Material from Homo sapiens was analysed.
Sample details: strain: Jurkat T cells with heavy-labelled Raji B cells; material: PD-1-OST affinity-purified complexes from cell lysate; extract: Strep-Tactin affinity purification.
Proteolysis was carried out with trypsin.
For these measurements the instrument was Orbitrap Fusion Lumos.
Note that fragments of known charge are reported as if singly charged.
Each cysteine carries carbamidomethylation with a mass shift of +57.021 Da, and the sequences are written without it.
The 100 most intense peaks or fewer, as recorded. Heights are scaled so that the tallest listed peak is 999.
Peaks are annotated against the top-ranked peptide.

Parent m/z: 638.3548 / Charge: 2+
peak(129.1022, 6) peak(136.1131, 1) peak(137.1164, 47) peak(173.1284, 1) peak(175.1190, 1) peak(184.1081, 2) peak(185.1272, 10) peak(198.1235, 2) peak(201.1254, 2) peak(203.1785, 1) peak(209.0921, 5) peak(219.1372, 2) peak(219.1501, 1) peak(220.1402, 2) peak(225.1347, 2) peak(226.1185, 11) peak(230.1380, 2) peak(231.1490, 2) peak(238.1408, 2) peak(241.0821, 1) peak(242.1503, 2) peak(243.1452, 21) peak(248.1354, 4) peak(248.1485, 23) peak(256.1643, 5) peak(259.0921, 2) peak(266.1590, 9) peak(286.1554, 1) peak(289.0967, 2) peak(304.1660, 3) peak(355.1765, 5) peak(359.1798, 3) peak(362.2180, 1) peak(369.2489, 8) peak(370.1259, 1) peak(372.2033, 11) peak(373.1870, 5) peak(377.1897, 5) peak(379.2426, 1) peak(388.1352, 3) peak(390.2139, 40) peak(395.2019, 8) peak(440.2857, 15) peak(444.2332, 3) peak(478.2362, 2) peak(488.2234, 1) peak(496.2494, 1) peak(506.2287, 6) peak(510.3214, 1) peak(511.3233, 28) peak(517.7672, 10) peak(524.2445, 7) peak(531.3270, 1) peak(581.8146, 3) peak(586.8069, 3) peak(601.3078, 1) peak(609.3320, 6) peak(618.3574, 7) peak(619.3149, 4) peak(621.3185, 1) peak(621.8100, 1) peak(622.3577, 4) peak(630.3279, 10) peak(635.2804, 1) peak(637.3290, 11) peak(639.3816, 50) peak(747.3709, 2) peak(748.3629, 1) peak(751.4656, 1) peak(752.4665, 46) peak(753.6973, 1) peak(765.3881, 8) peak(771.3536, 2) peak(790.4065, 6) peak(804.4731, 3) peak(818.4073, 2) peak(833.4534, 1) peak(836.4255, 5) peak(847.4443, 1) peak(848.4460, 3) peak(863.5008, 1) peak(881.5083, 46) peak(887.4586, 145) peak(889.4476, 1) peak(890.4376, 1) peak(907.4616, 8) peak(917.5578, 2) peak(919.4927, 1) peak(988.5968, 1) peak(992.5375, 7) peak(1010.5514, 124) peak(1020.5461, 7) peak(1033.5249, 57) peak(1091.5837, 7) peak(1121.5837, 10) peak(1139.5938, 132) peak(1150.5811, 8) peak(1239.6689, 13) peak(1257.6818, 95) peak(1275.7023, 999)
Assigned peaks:
y1 185.1272
y2 256.1643
y3 369.2489
y4 440.2857
y5 511.3233
y7 752.4665
y8 881.5083
y9 1010.5514
y10 1139.5938
b2 266.1590
b3 395.2019
b4 524.2445
b6 765.3881
b7 836.4255
b8 907.4616
b9 1020.5461
b10 1091.5837
y6-NH3 622.3577
y8-H2O 863.5008
y9-H2O 992.5375
y10-H2O 1121.5837
b2-H2O 248.1485
b3-H2O 377.1897
b4-H2O 506.2287
b5-H2O 619.3149
b6-H2O 747.3709
b6-NH3 748.3629
b7-H2O 818.4073
b8-H2O 889.4476
b8-NH3 890.4376
a4 496.2494
precursor 1275.7023
internal EEE-H2O 370.1259
internal EEE 388.1352
Proposed sequence: K[Label:13C(6)15N(2)]EEELQAALAR[Label:13C(6)15N(4)]
Conf.: very high
Could also be: -
Calculated mass: 1274.6949 Da
Intensity explained: 70%
Bonds covered: 9 of 10
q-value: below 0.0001
Measured neutral mass: 1274.695 Da
Stretches of unproven order: L5-Q6